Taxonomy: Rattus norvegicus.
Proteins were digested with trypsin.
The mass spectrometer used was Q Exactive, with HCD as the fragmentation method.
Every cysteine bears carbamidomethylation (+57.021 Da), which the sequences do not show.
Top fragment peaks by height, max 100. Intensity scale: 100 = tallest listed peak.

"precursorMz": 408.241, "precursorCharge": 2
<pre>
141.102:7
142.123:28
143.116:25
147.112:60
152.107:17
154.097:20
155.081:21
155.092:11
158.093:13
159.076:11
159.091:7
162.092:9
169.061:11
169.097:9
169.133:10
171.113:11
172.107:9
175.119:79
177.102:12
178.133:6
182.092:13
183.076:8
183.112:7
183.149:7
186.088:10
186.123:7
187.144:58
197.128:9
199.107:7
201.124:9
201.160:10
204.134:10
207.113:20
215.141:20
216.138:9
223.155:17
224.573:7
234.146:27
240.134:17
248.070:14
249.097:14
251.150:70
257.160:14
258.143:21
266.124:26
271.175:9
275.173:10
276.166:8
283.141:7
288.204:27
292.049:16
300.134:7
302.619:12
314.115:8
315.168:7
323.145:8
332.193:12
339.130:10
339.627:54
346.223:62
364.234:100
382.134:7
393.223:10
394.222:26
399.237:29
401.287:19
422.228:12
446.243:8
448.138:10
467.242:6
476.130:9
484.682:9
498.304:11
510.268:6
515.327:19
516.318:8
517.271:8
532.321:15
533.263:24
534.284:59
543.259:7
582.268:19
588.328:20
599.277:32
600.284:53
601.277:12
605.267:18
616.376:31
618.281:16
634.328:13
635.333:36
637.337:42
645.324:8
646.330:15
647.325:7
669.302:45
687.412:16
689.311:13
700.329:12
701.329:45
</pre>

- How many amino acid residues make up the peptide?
  Residues: 7.

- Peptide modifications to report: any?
  No modifications to list.

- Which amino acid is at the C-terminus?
  Arginine [R].

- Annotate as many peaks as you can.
  y1-NH3 = 158.093; a2 = 172.107; y1 = 175.119; b2-H2O = 182.092; b2-NH3 = 183.076; y2-NH3 = 271.175; b3-H2O = 283.141; y2 = 288.204; precursor-H2O++ = 399.237; y3 = 401.287; y4-NH3 = 498.304; b5-H2O = 510.268; y4 = 515.327; y5 = 616.376; y6 = 687.412

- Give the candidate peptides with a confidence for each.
  QATNLIR, probability 0.99

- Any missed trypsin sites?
  Count: 0.